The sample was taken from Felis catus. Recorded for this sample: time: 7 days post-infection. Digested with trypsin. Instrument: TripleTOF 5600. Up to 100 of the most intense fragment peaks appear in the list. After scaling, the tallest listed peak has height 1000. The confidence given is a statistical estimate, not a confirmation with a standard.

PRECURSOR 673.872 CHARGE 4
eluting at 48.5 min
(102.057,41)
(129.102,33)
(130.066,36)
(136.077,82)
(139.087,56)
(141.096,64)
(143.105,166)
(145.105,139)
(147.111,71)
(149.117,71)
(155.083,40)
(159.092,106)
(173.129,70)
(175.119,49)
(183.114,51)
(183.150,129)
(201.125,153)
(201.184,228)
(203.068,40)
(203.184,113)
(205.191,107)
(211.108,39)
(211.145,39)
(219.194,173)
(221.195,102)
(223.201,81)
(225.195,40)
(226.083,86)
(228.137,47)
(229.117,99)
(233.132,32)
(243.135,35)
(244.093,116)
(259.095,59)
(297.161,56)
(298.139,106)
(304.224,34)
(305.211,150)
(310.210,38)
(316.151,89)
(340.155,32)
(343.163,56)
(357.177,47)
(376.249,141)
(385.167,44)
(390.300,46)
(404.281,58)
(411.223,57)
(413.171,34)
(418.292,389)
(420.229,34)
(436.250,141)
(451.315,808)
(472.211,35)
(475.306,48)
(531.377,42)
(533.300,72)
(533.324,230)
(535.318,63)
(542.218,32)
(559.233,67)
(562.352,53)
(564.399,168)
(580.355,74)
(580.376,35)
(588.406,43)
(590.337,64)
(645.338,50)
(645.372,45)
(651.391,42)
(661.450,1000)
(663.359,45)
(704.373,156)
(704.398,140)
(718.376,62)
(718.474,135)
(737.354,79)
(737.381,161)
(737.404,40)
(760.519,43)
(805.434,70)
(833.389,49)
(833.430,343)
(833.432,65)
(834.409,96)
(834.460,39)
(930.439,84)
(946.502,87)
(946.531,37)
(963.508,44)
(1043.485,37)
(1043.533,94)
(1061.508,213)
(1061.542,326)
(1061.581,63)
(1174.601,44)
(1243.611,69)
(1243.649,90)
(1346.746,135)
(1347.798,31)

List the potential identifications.
[+304.2054]-LDGNELDLSLSDLNEVPIK[+304.2054]
ID confidence: very strong, 99%
Alternatives: none

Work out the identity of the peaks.
internal-DLS-H2O (298.139) | tag ion (305.211) | internal-VPI (310.210) | internal-DLS (316.151) | internal-NEL (357.177) | a1 (390.300) | b1 (418.292) | y1 (451.315) | b2 (533.324) | a3 (562.352) | y2 (564.399) | b3 (590.337) | y3 (661.450) | b4 (704.398) | y4 (760.519) | a5 (805.434) | b5 (833.430) | b6 (946.502) | b7-H2O (1043.533) | b7 (1061.542) | b8 (1174.601) | b9-H2O (1243.649) | parent++ (1346.746)

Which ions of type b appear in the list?
b1, b2, b3, b4, b5, b6, b7 and b8.

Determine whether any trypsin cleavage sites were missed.
Missed sites: 0.